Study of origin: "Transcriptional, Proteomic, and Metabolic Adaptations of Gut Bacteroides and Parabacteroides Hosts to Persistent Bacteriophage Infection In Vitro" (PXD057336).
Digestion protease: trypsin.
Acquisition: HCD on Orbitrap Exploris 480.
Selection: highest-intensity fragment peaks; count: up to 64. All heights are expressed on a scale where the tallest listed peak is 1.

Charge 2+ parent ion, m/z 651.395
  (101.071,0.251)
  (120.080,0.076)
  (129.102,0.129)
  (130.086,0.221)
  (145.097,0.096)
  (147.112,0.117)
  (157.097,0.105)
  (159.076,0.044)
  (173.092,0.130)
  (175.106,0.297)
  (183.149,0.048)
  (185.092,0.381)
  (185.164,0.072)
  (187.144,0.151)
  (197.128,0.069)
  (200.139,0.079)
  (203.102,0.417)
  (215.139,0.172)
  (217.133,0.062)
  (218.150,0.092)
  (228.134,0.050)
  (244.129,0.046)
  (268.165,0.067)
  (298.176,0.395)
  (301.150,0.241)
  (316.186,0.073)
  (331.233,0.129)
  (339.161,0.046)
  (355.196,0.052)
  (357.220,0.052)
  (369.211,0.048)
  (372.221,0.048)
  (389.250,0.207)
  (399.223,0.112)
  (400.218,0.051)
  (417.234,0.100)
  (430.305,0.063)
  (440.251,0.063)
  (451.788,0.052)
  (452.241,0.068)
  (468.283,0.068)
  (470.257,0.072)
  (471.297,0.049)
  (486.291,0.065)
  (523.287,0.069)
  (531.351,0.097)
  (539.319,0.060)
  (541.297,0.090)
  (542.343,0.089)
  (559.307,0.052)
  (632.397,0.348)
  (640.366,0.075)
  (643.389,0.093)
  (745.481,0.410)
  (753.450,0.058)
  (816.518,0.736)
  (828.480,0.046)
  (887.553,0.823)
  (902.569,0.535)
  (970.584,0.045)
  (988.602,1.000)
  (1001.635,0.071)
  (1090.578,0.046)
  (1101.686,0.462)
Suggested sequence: TAQVPIIFITAK - high
Elemental formula: C62H104N14O16; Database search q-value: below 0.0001; Measured neutral mass: 1300.775 Da
Annotation:
m/z 147.112: y1 +K
m/z 218.150: y2 +A
m/z 902.569: y8
m/z 451.788: y8++
m/z 1001.635: y9 +V
m/z 173.092: b2 +TA
m/z 301.150: b3 +Q
m/z 400.218: b4 +V
m/z 129.102: y1-H2O
m/z 130.086: y1-NH3
m/z 200.139: y2-H2O
m/z 145.097: a2
m/z 372.221: a4
m/z 101.071: imm(Q)
m/z 120.080: imm(F)
Probably mixed in: TTLTAAITTVLAK, 2+, precursor 652.39. Ions: b2 203.102, b3 316.186, y3 331.233, b4 417.234, y4 430.305, y5 531.351, b6 559.307, y6 632.397, y7 745.481, y8 816.518, y9 887.553, y10 988.602, y11 1101.686